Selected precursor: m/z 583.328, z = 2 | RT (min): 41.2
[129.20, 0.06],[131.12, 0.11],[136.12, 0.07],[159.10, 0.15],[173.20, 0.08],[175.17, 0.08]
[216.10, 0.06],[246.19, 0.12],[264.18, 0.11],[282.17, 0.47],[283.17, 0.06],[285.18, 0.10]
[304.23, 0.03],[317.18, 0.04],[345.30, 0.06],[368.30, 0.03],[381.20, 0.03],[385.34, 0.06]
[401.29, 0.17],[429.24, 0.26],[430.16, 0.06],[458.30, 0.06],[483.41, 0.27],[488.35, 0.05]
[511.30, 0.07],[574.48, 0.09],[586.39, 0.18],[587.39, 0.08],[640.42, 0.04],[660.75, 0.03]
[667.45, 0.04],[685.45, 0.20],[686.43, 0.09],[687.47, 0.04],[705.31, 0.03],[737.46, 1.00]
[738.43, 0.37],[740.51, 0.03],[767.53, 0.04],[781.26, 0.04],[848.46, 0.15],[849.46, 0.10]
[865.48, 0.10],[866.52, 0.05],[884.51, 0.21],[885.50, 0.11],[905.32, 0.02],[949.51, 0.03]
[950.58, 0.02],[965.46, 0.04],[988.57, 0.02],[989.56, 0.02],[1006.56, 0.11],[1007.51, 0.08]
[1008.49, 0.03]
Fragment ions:
mz,ion
175.17,y1
385.34,y3
640.42,y6
737.46,y7
884.51,y8
511.30,y9²⁺
282.17,b3
429.24,b4
368.30,y3-NH3
264.18,b3-H2O
401.29,a4
574.48,prec-H2O²⁺
430.16,b4 M+1
738.43,y7 M+1
885.50,y8 M+1
Best hit: GSHFPVGVPLR
Probability correct: 99%
Modified residues: none | Share of listed intensity explained: 52% | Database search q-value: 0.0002 | From protein: Pleckstrin homology domain containing, family A member 5 (Plekha5, E9Q6H8) | Protein's organism: Mus musculus | Measured neutral mass: 1164.641 Da

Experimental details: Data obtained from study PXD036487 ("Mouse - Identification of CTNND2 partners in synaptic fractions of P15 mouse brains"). The sample is from Mus musculus. Recorded for this sample: strain: Swiss; material: brain synaptic membrane fraction; time: postnatal day 15. The protein sample was treated with trypsin for digestion. Which instrument and fragmentation? Orbitrap Fusion and HCD. Expect fragment mass errors of up to 0.5 m/z.